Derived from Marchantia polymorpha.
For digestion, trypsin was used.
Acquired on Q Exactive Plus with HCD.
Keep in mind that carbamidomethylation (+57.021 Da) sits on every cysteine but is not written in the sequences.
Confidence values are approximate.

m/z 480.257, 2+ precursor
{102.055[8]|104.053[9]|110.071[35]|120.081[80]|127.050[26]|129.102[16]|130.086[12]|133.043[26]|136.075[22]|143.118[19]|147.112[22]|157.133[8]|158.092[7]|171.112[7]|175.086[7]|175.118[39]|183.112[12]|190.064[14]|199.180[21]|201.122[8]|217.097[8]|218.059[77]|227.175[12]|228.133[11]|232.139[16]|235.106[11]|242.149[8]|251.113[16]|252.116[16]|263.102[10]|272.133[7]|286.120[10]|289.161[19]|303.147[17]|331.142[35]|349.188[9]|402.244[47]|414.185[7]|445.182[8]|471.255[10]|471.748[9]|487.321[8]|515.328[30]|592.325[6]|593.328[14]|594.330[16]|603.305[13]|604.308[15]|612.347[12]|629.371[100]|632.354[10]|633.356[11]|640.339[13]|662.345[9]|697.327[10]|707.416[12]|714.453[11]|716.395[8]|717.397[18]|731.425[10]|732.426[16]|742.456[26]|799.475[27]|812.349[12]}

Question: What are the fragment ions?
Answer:
y1 +R 175.118
y2 +N 289.161
y3 +I 402.244
y4 +I 515.328
y5 +N 629.371
y6 +I 742.456
y7 +G 799.475
b2 +CG 218.059
b3 +I 331.142
b4 +N 445.182
y1-NH3 158.092
y2-NH3 272.133
y5-NH3 612.347
a1 133.043
a2 190.064
a3 303.147
precursor-H2O^2 471.255
precursor-NH3^2 471.748
int. GI-CO 143.118
int. GI 171.112
int. II-CO 199.180
int. II 227.175
int. IN 228.133

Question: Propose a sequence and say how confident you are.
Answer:
1. CGINIINR	99%

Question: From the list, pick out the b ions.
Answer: b2, b3 and b4.

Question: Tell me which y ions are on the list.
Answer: y1, y2, y3, y4, y5, y6 and y7.